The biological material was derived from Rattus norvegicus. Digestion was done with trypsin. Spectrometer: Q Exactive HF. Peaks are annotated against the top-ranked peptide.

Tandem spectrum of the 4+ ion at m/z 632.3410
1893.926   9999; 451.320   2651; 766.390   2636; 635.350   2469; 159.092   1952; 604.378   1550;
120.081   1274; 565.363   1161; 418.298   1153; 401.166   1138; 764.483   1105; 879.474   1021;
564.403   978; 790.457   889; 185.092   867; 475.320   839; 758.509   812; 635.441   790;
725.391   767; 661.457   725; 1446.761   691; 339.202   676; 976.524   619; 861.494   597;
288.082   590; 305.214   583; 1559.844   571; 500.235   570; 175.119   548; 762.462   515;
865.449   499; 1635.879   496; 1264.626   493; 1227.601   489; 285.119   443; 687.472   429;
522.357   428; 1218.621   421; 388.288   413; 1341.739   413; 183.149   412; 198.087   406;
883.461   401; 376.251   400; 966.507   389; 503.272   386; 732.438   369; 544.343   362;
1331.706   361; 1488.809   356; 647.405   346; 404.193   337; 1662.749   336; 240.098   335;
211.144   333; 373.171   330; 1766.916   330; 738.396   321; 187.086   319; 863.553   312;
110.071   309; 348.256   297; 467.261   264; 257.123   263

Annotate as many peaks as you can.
[(451.320, "y1 +K[+304.2071]"), (565.363, "y2 +N"), (725.391, "y3 +C[+57.0215]"), (883.461, "y5 +GT"), (418.298, "b1 +[+304.2071]-L"), (604.378, "b2 +W"), (790.457, "b3 +W"), (861.494, "b4 +A"), (976.524, "b5 +D"), (1218.621, "b7 +QN"), (1331.706, "b8 +L"), (865.449, "y5-18"), (762.462, "a3"), (159.092, "imm. W"), (305.214, "whole tag")]

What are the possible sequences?
[+304.2071]-LWWADQNLAQLGTC[+57.0215]NK[+304.2071] [0.99]

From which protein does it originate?
LDL receptor related protein 1B (Lrp1b, F1M443), residues 1467 to 1482; the same sequence is also encoded elsewhere (other genes: 1).

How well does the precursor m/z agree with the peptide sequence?
The error is +0.1 ppm, given a calculated m/z of 632.3409.

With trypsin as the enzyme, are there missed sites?
The peptide contains none.

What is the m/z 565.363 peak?
m/z 565.363 is labelled y2, which refers to the last 2 residues (NK), charge 1+.